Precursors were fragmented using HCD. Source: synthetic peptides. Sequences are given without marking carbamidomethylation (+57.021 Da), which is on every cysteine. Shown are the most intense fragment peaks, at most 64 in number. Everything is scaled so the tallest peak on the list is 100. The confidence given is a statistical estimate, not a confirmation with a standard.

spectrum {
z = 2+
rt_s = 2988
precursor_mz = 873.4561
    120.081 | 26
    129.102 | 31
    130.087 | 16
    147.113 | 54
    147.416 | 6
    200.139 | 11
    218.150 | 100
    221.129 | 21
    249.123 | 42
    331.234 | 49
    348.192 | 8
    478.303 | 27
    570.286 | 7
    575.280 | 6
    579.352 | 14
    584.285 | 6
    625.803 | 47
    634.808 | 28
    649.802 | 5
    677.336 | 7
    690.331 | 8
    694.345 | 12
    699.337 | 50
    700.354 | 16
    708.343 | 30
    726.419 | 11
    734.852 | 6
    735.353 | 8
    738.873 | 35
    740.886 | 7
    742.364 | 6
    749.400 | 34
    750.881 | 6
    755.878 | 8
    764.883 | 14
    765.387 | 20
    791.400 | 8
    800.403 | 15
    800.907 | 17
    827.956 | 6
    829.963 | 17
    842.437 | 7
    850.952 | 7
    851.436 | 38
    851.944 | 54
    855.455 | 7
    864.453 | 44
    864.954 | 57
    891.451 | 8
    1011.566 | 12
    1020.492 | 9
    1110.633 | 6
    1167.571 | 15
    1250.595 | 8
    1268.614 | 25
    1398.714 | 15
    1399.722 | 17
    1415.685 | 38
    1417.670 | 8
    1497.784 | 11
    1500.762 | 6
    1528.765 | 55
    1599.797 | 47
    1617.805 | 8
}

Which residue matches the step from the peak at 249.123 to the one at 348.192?
gap=99.069; residue=valine (V); residue mass=99.068

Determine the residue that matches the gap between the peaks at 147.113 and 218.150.
The step is 71.037; alanine (A) has residue mass 71.037 and matches it.

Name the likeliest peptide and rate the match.
TFVGCAVREFTFLAK - 99%

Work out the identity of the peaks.
147.113 = y1, 218.150 = y2, 331.234 = y3, 478.303 = y4, 579.352 = y5, 726.419 = y6, 855.455 = y7, 1011.566 = y8, 1110.633 = y9, 1398.714 = y12, 1497.784 = y13, 749.400 = y13^2, 249.123 = b2, 348.192 = b3, 735.353 = b7, 891.451 = b8, 1020.492 = b9, 1167.571 = b10, 584.285 = b10^2, 1268.614 = b11, 634.808 = b11^2, 1415.685 = b12, 708.343 = b12^2, 1528.765 = b13, 764.883 = b13^2, 1599.797 = b14, 800.403 = b14^2, 129.102 = y1-H2O, 130.087 = y1-NH3, 200.139 = y2-H2O, 740.886 = y13-NH3^2, 575.280 = b10-H2O^2, 1250.595 = b11-H2O, 625.803 = b11-H2O^2, 699.337 = b12-H2O^2, 755.878 = b13-H2O^2, 791.400 = b14-H2O^2, 221.129 = a2, 1500.762 = a13, 864.453 = parent-H2O^2, 120.081 = imm. F, 765.387 = b13^2 iso1, 800.907 = b14^2 iso1, 864.954 = parent-H2O^2 iso1, 1399.722 = y12 iso1

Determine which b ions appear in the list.
b2, b3, b7, b8, b9, b10, b11, b12, b13 and b14.

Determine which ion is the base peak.
The peak at m/z 218.150 belongs to y2, i.e. the last 2 residues (AK), charge 1+.

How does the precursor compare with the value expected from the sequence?
A theoretical m/z of 873.4558 puts the error at +0.3 ppm.